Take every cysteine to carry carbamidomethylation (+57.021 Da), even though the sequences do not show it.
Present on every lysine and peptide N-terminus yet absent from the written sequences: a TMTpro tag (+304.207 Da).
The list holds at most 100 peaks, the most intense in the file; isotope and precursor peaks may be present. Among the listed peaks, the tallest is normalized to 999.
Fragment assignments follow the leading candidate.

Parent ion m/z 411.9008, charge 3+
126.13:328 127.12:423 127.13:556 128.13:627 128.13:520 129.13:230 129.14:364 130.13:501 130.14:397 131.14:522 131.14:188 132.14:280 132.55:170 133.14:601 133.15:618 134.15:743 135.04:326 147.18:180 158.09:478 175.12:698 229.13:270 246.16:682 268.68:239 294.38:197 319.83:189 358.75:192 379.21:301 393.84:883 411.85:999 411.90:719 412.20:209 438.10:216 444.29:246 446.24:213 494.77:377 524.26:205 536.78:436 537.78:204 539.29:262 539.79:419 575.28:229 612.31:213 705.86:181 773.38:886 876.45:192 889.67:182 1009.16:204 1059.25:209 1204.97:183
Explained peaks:
175.12,y1 +R
246.16,y2 +A
446.24,y4 +AE
575.28,y5 +E
773.38,y7 +PT
494.77,b6^2
158.09,y1-17
229.13,y2-17
411.90,precursor^3
126.13,tag reporter
127.12,tag reporter
127.13,tag reporter
128.13,tag reporter
128.13,tag reporter
129.13,tag reporter
129.14,tag reporter
130.13,tag reporter
130.14,tag reporter
131.14,tag reporter
131.14,tag reporter
132.14,tag reporter
133.14,tag reporter
133.15,tag reporter
134.15,tag reporter
Assignment: RPTEAEAR - secure
Modifications: only the fixed ones
Molecular formula: C45[13C]7H89N15[15N]2O17
Precursor mass error: +0.6 ppm
Explained intensity: 61%
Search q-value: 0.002
Protein: Latent-transforming growth factor beta-binding protein 2 (LTBP2, Q14767)
Neutral mass: 1232.681 Da
Residues whose order the peaks leave open: P2-T3, A5-E6

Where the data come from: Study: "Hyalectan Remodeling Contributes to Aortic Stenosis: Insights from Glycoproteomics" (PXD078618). Species sampled: Homo sapiens. Sample details: material: aortic valve leaflet; extract: guanidine HCl extract, glycopeptide enriched (HILIC-Z); multiplexed groups: control valve, noncalcified and calcified regions of diseased valve, pooled reference. The digest was prepared with trypsin. Acquisition: HCD on Orbitrap Ascend.